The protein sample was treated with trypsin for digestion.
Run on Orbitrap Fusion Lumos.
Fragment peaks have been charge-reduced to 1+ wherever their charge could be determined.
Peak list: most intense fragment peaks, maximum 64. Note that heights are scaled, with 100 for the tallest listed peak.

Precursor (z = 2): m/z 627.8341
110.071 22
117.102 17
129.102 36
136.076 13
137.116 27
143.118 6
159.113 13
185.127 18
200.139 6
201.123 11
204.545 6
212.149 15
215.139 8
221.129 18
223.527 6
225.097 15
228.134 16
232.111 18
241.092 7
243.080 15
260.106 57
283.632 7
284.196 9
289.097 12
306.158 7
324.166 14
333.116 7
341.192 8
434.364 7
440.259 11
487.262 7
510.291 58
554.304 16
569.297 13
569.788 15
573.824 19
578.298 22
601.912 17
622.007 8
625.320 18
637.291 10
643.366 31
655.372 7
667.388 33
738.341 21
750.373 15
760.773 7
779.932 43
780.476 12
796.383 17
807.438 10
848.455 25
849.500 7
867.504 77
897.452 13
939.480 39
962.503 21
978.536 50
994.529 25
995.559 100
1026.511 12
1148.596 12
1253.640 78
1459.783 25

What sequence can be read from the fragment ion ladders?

The precursor sits at m/z 627.8341 with charge 2+, so the neutral mass is 1253.654 Da.

Reading from the C-terminal end, the y series starts at water plus a proton (19.018):
y(n) 212.149: +193.131 = a gap, left open
y(n) 341.192: +129.043 = E
y(n) 440.259: +99.067 = V
y(n) 554.304: +114.045 = N
y(n) 667.388: +113.084 = L/I
y(n) 780.476: +113.088 = L/I
y(n) 867.504: +87.028 = S
y(n) 995.559: +128.055 = Q
Step from the last y ion to MH+: 259.10 = possibly C(+57.02) + V, or M + Q

Sequence with mass gaps: [259.10]QSLLNVE[193.131]. Mass does not tell L from I, so L stands for either.

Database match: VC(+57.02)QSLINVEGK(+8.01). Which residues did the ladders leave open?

Gap 259.10 -> VC(+57.02) (259.099)
Gap 193.131 -> GK(+8.01) (193.131)
Total: 1253.653 Da calculated, 1253.654 Da from the precursor.

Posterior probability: 99%
Ions assigned: 212.149: y2 +GK(+8.01), 341.192: y3 +E, 440.259: y4 +V, 554.304: y5 +N, 667.388: y6 +I, 780.476: y7 +L, 867.504: y8 +S, 995.559: y9 +Q, 578.298: y10++ +C(+57.02), 260.106: b2 +VC(+57.02), 137.116: y1-H2O, 324.166: y3-NH3, 849.500: y8-H2O, 978.536: y9-NH3, 569.297: y10-H2O++, 569.788: y10-NH3++, 897.452: b8-NH3, 232.111: a2